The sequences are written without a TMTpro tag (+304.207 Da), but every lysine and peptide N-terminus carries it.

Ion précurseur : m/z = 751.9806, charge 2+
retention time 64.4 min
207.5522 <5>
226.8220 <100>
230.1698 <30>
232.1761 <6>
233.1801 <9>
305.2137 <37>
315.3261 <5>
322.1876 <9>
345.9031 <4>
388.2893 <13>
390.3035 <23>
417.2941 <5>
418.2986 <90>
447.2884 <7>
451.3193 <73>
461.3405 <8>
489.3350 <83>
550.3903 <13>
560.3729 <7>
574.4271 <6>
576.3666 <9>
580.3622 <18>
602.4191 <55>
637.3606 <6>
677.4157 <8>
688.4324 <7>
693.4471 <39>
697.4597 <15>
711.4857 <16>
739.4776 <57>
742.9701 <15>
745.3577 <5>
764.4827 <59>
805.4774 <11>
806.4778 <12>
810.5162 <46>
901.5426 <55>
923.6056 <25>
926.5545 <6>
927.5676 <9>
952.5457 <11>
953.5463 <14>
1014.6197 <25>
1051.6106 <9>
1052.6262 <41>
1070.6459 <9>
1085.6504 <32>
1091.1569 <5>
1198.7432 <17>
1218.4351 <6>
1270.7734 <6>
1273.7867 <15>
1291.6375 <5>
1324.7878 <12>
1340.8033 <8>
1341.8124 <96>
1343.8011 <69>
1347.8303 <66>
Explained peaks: [(451.3193, "y1"), (580.3622, "y2"), (693.4471, "y3"), (764.4827, "y4"), (901.5426, "y5"), (1014.6197, "y6"), (418.2986, "b1"), (489.3350, "b2"), (602.4191, "b3"), (739.4776, "b4"), (810.5162, "b5"), (923.6056, "b6"), (390.3035, "a1"), (461.3405, "a2"), (574.4271, "a3"), (711.4857, "a4"), (742.9701, "precursor-H2O++"), (322.1876, "internal-ALH"), (305.2137, "intact tag")]
Rank 1: LALHALEK, 0.99
Modified residues: only the fixed ones | Formula: C57[13C]14H121N13[15N]4O17 | Explained intensity: 51% | Backbone bonds with an ion: 7 of 7 | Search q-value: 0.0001 | Stretches of unproven order: none
Probably co-isolated: LASTQFVK (2+, m/z 751.47): y2 550.3903, b3 576.3666, b4 677.4157, y3 697.4597, b5 805.4774, b6 952.5457, b7 1051.6106

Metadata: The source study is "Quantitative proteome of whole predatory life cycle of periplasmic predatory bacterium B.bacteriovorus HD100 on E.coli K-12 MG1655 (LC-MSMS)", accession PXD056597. The specimen is from Bdellovibrio bacteriovorus HD100. Conditions of this sample: strain: HD100 and K-12 MG1655; material: cell pellet; genotype: wild type; medium: Ca/HEPES buffer. Digestion enzyme: trypsin. Analysis was carried out on Orbitrap Fusion Lumos.